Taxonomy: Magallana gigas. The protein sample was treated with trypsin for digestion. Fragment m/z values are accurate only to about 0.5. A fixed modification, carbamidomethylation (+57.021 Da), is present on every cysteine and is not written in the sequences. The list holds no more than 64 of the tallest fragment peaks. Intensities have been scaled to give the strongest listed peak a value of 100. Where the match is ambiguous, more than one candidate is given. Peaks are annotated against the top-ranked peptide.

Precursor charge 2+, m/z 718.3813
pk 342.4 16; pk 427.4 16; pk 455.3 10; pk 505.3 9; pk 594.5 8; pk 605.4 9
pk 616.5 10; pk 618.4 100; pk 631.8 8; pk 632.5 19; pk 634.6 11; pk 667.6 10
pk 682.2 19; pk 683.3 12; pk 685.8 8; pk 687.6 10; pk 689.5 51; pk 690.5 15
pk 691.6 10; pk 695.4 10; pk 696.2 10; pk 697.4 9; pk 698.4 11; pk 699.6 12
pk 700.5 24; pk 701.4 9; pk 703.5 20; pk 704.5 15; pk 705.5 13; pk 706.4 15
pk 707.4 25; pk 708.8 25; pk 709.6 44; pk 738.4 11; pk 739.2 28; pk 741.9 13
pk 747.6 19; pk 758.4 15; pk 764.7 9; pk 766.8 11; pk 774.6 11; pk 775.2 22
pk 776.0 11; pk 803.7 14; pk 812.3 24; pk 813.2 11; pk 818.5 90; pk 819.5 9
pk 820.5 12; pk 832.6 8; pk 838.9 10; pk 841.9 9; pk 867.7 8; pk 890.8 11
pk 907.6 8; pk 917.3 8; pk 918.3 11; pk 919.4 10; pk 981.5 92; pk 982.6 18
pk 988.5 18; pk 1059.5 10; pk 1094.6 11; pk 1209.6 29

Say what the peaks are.
y6+ 689.5, y7+ 818.5, y8+ 981.5, y9+ 1094.6, y10+ 1209.6, y10++ 605.4, b3+ 342.4, b4+ 455.3, b6+ 747.6, a4+ 427.4, y5+ or b5+ 618.4, p-H2O++ 709.6, y6+ M+1 690.5, y7+ M+1 819.5, y8+ M+1 982.6

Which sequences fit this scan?
LLDIYEAPQFAR
Estimated probability: 0.99

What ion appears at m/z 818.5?
At m/z 818.5 the ion is y7+, which denotes the last 7 residues (EAPQFAR), charge 1+.

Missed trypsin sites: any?
There are none.